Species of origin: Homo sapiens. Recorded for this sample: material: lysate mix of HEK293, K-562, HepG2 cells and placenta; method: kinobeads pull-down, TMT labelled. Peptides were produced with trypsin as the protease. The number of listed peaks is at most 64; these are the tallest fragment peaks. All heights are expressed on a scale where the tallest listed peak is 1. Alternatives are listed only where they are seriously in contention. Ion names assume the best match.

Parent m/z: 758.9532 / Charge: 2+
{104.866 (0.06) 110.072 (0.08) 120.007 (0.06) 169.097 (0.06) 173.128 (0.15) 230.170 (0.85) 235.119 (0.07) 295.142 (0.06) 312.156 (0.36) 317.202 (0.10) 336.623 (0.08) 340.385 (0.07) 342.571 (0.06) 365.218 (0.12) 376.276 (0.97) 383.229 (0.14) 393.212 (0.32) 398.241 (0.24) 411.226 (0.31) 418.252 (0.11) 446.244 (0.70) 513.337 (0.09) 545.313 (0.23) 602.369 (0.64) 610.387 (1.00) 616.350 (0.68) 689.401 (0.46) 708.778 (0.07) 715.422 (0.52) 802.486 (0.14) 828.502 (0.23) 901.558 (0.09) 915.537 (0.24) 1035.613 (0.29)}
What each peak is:
- y1, 376.276
- y3, 602.369
- y4, 689.401
- y5, 802.486
- y6, 901.558
- b1, 317.202
- b2, 446.244
- b3, 545.313
- b4, 616.350
- b5, 715.422
- b6, 828.502
- b7, 915.537
- a2, 418.252
- cleaved tag, 230.170
ID: [TMT6plex]-SEVAVLSPEK[TMT6plex] 99%
Formula: C62[13C]8H119N13[15N]2O21 | Monoisotopic mass: 1515.8914 Da | Mass error: +0.3 ppm | Bonds covered: 8 of 9 | Protein match: Mitogen-activated protein kinase kinase kinase 1 (MAP3K1, Q13233) | Position in protein: 1151-1160 | Organism: Homo sapiens | Order taken from the database: P8-E9